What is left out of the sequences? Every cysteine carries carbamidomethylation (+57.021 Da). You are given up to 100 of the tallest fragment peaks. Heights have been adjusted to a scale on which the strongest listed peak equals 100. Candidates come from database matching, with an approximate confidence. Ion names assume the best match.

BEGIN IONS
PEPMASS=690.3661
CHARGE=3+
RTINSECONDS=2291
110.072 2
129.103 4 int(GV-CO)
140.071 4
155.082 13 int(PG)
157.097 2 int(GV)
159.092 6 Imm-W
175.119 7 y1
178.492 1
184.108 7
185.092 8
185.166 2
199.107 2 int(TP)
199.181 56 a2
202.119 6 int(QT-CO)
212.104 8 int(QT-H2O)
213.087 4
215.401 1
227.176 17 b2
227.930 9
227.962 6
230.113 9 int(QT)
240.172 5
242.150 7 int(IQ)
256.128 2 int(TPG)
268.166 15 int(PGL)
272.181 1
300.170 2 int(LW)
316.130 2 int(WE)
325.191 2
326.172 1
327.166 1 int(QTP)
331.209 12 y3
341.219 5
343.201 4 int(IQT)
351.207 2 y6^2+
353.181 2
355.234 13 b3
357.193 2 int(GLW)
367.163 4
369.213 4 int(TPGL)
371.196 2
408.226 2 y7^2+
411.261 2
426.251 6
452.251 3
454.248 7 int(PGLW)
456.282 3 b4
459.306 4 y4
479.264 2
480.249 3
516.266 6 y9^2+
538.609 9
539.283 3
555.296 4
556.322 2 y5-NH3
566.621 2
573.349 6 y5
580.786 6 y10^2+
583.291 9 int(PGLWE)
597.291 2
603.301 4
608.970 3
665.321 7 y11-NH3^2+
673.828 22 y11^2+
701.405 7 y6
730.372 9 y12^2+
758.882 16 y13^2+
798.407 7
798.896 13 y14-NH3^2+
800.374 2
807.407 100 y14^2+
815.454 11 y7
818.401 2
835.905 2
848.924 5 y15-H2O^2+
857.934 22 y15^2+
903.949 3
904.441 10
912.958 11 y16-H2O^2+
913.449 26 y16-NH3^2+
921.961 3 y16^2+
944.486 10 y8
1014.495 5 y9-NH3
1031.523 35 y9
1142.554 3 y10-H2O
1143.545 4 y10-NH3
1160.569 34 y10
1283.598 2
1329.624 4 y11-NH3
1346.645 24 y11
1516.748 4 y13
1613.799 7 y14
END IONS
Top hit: IIQTPGLWESENQNKGVR
Assignment confidence: 99%
Other candidates: n/a
Mods: none
Elemental formula: C90H145N27O29
Theoretical neutral mass: 2068.0702 Da
Explained intensity: 82%
Order not fixed by the main ion series: G16-V17

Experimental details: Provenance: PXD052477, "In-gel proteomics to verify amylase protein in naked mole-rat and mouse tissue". Species listed for the study: Mus musculus and Heterocephalus glaber. Sample details: extract: in-gel tryptic digest. Cleaved with trypsin. Spectra were acquired by HCD fragmentation; the instrument was Orbitrap Exploris 480.